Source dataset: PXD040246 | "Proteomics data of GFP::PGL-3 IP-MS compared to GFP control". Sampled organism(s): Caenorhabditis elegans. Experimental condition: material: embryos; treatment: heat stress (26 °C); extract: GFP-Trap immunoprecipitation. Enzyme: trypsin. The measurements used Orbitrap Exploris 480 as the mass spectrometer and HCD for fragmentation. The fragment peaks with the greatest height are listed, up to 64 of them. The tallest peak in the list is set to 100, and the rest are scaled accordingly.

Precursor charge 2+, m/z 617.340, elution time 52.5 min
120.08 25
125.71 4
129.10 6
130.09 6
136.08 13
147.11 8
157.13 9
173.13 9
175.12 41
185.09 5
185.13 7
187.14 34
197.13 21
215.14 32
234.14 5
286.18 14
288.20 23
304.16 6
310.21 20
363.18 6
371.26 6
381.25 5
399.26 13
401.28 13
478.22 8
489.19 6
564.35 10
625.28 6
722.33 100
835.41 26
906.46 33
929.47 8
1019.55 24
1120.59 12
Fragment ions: 147.11 = y1+ +K, 234.14 = y2+ +S, 363.18 = y3+ +E, 478.22 = y4+ +D, 625.28 = y5+ +F, 722.33 = y6+ +P, 835.41 = y7+ +L, 906.46 = y8+ +A, 1019.55 = y9+ +L, 1120.59 = y10+ +T, 215.14 = b2+ +IT, 399.26 = b4+ +LA, 129.10 = y1-H2O+, 130.09 = y1-NH3+, 197.13 = b2-H2O+, 310.21 = b3-H2O+, 381.25 = b4-H2O+, 187.14 = a2+, 371.26 = a4+, 157.13 = int. LA-CO, 185.13 = int. LA, 286.18 = int. TLA, 489.19 = int. PFDE, 120.08 = F immonium
Best hit: ITLALPFDESK - confident
Modifications: none
Chemical formula: C57H92N12O18
Intensity explained: 77%
Backbone bonds with an ion: 10 of 10
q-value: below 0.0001
Protein match: BACK domain-containing protein (CELE_F49E8.7, H2KZY3)
Precursor neutral mass: 1232.665 Da
Residues the ladder does not order: none